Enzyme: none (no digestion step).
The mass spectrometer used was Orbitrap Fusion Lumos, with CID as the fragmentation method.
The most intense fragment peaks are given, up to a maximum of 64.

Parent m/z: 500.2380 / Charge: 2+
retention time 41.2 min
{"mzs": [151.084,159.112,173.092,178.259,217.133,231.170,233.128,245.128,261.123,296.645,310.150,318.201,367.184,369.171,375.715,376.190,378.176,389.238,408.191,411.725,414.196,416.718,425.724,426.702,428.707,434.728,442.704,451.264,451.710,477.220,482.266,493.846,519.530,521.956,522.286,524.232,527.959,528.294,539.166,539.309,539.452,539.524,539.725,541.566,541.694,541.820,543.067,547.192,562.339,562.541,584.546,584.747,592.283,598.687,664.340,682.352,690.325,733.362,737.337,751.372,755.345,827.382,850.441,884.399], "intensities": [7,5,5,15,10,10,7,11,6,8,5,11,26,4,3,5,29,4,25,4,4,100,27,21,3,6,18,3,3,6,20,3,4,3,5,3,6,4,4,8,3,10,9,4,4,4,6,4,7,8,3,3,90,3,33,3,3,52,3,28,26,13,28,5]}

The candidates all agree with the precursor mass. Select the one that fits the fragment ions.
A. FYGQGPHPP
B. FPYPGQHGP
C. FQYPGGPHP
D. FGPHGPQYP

Option B. b and y ions that find a matching peak: 3 for A, 14 for B, 3 for C and 3 for D.

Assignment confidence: firm
Ion assignments:
| m/z | ion |
|---|---|
| 173.092 | y2 |
| 217.133 | a2 |
| 245.128 | b2 |
| 296.645 | y6^2+ |
| 310.150 | y3 |
| 378.176 | y7^2+ |
| 408.191 | b3 |
| 414.196 | b7^2+ |
| 426.702 | y8^2+ |
| 442.704 | b8^2+ |
| 477.220 | int. PGQHG |
| 592.283 | y6 |
| 690.325 | b6 |
| 755.345 | y7 |
| 827.382 | b7 |
| 884.399 | b8 |